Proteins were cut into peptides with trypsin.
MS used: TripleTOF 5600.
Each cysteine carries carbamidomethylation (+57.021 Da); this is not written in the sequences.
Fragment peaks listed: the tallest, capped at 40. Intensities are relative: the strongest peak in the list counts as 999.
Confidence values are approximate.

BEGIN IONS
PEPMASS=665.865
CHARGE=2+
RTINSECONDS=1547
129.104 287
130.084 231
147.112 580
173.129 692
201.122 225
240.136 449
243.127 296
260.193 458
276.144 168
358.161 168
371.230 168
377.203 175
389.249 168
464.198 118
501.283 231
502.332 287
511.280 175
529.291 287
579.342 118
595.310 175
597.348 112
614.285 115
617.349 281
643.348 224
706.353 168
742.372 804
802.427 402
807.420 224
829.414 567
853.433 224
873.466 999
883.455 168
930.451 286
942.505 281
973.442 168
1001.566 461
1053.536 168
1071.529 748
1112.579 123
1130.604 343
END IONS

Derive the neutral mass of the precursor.
First m/z − 1.00728, then × 2: 1329.715 Da.

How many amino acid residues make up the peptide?
12 residues.

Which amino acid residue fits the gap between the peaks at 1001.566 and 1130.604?
Gap 129.038: glutamate (E), residue mass 129.043.

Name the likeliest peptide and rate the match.
1. SLEKANADLELK 99%

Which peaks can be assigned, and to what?
873.466: y8 | 1071.529: b10 | 173.129: a2 | 147.112: y1 | 829.414: b8 | 1001.566: y9 | 260.193: y2 | 802.427: y7 | 1130.604: y10 | 502.332: y4 | 529.291: b5 | 617.349: y5 | 942.505: b9 | 130.084: y1-NH3 | 501.283: y9²⁺ | 201.122: b2 | 643.348: b6 | 511.280: b5-H2O | 358.161: int(DLE) | 371.230: y3-H2O | 1053.536: b10-H2O | 1112.579: y10-H2O

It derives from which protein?
Keratin 91 (LOC109112079, A0A8C1M4Z8), residues 128 to 139; number of other genes with the same peptide: 37.

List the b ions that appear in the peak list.
b2, b5, b6, b8, b9 and b10.

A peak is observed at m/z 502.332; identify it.
m/z: 502.332 | Ion: y4 | Description: the last 4 residues (LELK), charge 1+